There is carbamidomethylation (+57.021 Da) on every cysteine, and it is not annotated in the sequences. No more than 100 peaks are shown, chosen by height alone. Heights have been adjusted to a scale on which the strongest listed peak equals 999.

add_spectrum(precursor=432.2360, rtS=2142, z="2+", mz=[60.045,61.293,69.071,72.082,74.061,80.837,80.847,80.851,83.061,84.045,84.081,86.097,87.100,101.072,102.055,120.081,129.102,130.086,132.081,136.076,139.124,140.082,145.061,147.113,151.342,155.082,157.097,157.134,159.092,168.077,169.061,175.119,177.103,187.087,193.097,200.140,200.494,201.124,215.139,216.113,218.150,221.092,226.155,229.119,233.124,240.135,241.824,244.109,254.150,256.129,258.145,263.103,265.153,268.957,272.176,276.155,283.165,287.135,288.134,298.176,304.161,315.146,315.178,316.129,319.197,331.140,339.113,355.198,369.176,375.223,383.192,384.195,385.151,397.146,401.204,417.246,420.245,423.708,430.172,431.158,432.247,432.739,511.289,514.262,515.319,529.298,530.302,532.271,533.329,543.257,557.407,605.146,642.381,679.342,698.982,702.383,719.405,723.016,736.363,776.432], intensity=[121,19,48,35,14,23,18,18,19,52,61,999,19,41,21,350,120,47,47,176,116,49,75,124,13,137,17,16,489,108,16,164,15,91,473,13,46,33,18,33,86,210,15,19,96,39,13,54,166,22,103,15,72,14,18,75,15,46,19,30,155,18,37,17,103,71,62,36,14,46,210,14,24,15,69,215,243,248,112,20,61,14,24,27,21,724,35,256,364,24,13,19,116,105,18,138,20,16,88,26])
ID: SGWLTTAK
Probability: 99%
Formula: C39H62N10O12
Calculated monoisotopic mass: 862.4549 Da
Precursor error: +3.0 ppm
Bonds covered: 7 of 7
Source protein: DegT/DnrJ/EryC1/StrS aminotransferase family protein (spsC, A0A0B7GWZ4)
Precursor neutral mass: 862.457 Da
Fragment matches: {"147.113": "y1", "218.150": "y2", "319.197": "y3", "420.245": "y4", "533.329": "y5", "719.405": "y6", "776.432": "y7", "145.061": "b2", "331.140": "b3", "129.102": "y1-H2O", "130.086": "y1-NH3", "200.140": "y2-H2O", "201.124": "y2-NH3", "515.319": "y5-H2O", "702.383": "y6-NH3", "60.045": "a1", "74.061": "immonium T", "84.081": "immonium K-NH3", "86.097": "immonium L/I", "159.092": "immonium W", "87.100": "immonium L/I isotope"}
Likely also present: GYIPGVEK (2+), giving b2 221.092, y2 276.155, y3 375.223, y4 432.247, y5 529.298, y6 642.381

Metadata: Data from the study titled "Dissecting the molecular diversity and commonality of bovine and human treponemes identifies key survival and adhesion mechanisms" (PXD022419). Experimental condition: organism: Treponema phagedenis; material: cell pellet. Protease used: trypsin. Instrument of acquisition: Q Exactive.